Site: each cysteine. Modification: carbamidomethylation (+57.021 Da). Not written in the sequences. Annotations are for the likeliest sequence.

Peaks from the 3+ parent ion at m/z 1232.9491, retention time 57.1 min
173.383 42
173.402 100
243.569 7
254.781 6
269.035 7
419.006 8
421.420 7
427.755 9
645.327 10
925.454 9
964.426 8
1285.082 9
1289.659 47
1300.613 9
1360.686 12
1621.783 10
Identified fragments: y12 = 1289.659, y13 = 1360.686, y12++ = 645.327, y16 = 1621.783
Best match: QFVDVCGLSLSEQMVGVIISSSAPSATQAMIDLSR
Confidence: 0.60

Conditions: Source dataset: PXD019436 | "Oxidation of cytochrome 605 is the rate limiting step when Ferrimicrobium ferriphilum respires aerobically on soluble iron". The sample was sourced from Ferrimicrobium acidiphilum DSM 19497. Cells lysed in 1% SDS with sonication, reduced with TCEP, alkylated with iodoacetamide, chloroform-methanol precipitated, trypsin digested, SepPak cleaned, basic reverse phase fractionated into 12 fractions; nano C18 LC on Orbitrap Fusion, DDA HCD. Conditions of this sample: run type: fraction series; strain: DSM 19497; material: cells; fraction: basic reverse phase fraction 05. Digestion protease: trypsin. Fragmentation by HCD; spectra measured on Orbitrap Fusion.